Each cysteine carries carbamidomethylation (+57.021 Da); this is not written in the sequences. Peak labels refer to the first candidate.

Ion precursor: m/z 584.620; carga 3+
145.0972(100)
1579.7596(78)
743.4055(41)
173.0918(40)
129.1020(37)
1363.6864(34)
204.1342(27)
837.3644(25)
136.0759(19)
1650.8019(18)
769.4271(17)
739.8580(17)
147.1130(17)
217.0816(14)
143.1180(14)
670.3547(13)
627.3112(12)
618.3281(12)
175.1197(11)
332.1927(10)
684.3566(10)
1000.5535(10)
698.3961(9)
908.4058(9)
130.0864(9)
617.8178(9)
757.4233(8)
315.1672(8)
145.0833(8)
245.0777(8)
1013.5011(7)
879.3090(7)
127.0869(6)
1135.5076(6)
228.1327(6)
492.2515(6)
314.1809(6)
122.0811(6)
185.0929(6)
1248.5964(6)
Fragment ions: [(147.1130, "y1 +K"), (204.1342, "y2 +G"), (332.1927, "y3 +Q"), (743.4055, "y7"), (1363.6864, "y12"), (739.8580, "y13++ +D"), (1579.7596, "y14 +T"), (1650.8019, "y15 +A"), (173.0918, "b2 +TA"), (129.1020, "y1-H2O"), (130.0864, "y1-NH3"), (314.1809, "y3-H2O"), (315.1672, "y3-NH3"), (145.0972, "a2"), (185.0929, "internal PS"), (217.0816, "internal TD"), (228.1327, "internal NL"), (245.0777, "internal DE"), (136.0759, "imm(Y)")]
Call: TATDEAYK[Methyl]DPSNLQGK
How sure: likely
Could also be: TATDEAYKD[Methyl]PSNLQGK (long shot)
Source protein: Spectrin alpha chain, non-erythrocytic 1 (SPTAN1, Q13813)

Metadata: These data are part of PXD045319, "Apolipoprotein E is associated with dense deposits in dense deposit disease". Material from Homo sapiens was analysed. Protein cleavage by trypsin.